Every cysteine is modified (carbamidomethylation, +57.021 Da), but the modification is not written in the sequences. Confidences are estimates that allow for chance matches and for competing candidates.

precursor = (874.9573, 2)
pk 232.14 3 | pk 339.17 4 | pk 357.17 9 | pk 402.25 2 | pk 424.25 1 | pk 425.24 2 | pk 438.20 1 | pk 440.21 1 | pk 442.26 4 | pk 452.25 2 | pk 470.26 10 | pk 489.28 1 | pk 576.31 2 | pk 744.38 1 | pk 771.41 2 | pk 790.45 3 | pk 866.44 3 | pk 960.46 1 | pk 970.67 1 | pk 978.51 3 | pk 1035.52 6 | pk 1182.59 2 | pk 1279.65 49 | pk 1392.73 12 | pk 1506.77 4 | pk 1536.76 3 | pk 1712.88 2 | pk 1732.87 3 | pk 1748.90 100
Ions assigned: 232.14 is y2 +GR, 402.25 is y4 +GI, 489.28 is y5 +S, 576.31 is y6 +S, 790.45 is y7 +K(hib), 978.51 is y9 +GM, 1035.52 is y10 +G, 1182.59 is y11 +F, 1279.65 is y12 +P, 1392.73 is y13 +L, 1506.77 is y14 +N, 357.17 is b3 +ELN, 470.26 is b4 +L, 771.41 is b7 +PFG, 339.17 is b3-18, 452.25 is b4-18, 442.26 is a4, 866.44 is p-17(2+), 1748.90 is p
Candidate peptides:
- ELNLPFGGMK(hib)SSGIGR, probability 0.90
Modified residues: hydroxyisobutyrylation on K10
Elemental formula: C76H125N21O24S
Calculated monoisotopic mass: 1747.8927 Da
Precursor mass error: +4.2 ppm
Intensity explained: 93%
Backbone bonds with an ion: 11 of 15
Protein: 2-aminomuconic semialdehyde dehydrogenase (Aldh8a1, Q8BH00)
Protein's organism: Mus musculus
Residues the ladder does not order: E1-L2, G8-M9, G13-I14, G15-R16

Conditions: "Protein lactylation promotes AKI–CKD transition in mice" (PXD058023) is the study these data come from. organism=Mus musculus. Sample details: material: kidney. Proteins were subjected to digestion with trypsin. Source instrument: timsTOF Pro. Processing: isotope clusters collapsed and converted to charge 1; other peaks left as measured.